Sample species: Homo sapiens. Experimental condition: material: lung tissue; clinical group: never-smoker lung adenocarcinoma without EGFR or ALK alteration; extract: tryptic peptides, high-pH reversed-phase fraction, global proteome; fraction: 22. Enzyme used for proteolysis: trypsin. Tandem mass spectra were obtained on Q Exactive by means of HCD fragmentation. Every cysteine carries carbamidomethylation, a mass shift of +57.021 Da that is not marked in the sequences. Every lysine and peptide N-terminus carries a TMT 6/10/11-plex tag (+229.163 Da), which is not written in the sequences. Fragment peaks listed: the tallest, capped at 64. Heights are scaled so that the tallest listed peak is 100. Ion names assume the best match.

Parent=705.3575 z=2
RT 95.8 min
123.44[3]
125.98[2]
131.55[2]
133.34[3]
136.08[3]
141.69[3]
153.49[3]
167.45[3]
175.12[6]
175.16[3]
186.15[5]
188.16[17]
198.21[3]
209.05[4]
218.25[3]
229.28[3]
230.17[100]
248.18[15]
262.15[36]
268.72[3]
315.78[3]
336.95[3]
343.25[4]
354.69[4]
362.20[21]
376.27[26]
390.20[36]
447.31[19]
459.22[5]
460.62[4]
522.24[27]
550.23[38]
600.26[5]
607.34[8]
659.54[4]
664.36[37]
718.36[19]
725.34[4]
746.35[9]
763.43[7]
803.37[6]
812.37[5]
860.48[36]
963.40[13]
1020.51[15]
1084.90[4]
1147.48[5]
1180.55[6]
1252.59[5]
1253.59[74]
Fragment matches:
230.17: whole tag
550.23: b2
664.36: y4
390.20: b1
860.48: y6
522.24: a2
376.27: y1
362.20: a1
718.36: a4
447.31: y2
1020.51: y7
963.40: b6
746.35: b4
607.34: y3
763.43: y5
803.37: b5
Assignment: CCPVGCAK 0.99
PTMs: only the fixed ones; Molecular formula: C52[13C]8H102N14[15N]2O16S3; Theoretical neutral mass: 1408.7031 Da; Precursor error: -1.9 ppm; Matched intensity: 62%; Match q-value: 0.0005; Termini: one end was not made by the enzyme; Order not shown by the fragments: none